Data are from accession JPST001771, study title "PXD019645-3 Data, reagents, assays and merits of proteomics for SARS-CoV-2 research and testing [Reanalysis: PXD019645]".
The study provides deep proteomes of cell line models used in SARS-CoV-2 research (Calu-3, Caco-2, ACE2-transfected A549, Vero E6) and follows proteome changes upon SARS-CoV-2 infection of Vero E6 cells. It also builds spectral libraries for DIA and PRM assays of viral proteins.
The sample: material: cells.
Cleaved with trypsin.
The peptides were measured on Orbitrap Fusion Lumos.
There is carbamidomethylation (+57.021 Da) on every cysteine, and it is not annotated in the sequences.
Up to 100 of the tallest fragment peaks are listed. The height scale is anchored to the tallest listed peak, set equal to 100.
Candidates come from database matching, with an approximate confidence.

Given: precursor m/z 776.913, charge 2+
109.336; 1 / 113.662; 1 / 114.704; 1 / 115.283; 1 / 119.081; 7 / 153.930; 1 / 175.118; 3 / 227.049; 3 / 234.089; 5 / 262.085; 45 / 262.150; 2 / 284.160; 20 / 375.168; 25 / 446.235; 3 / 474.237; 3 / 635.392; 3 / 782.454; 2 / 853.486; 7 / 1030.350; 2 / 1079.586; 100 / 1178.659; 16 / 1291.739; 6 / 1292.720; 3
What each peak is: 175.118 [y1], 262.150 [y2], 635.392 [y5], 782.454 [y6], 853.486 [y7], 1079.586 [y9], 1178.659 [y10], 1291.739 [y11], 262.085 [b2], 375.168 [b3], 474.237 [b4], 234.089 [a2]
Peptide: TCIVPEAFLLFSR
Assignment confidence: 0.99
Calculated monoisotopic mass: 1551.8119 Da | Bonds covered: 8 of 12 | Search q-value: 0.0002 | Order not fixed by the main ion series: T1-C2, P5-E6, L9-F11